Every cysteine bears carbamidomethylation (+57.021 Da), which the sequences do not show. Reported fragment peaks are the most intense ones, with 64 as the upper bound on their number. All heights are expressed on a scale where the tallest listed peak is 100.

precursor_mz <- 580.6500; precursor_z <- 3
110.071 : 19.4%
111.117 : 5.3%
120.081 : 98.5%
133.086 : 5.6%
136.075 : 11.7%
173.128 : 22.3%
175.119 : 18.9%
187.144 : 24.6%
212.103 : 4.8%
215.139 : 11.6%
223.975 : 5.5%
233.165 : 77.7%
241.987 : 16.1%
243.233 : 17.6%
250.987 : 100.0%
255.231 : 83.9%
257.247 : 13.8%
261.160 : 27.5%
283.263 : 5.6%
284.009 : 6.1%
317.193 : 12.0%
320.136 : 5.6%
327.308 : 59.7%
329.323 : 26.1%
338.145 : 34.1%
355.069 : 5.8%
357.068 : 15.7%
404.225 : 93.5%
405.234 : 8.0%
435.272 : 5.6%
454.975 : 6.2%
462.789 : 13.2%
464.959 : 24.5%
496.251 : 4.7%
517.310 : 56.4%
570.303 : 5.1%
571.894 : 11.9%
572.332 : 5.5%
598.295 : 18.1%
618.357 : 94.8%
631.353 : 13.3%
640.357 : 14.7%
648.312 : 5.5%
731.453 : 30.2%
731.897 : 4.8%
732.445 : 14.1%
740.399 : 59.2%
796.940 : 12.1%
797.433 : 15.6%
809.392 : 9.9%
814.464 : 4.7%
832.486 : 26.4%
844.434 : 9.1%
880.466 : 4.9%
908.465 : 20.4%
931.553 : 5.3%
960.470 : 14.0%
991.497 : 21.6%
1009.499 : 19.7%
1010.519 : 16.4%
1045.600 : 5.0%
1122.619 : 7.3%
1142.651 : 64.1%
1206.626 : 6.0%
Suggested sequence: FLAEHPNVTLTISAAR (confidence 99%)
PTMs: none
Chemical formula: C78H126N22O23
Theoretical neutral mass: 1738.9366 Da
Cleavages seen: 13 of 15
Neutral mass: 1738.928 Da
Assigned peaks:
imm H 110.071
imm F 120.081
y1 175.119
internal-TL-CO 187.144
internal-PN 212.103
internal-TL 215.139
a2 233.165
b2 261.160
y3 317.193
internal-AEH-H2O 320.136
internal-AEH 338.145
y4 404.225
b9-H2O(2+) 496.251
y5 517.310
a5 570.303
b5 598.295
y6 618.357
y12-H2O(2+) 631.353
y12(2+) 640.357
y14(2+) 740.399
y15(2+) 796.940
b7 809.392
y8 832.486
a8 880.466
b8 908.465
y9 931.553
b9-H2O 991.497
b9 1009.499
y10 1045.600
y11 1142.651

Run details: Source species: Homo sapiens. Protein digestion was performed with trypsin. For these spectra the fragmentation method was HCD.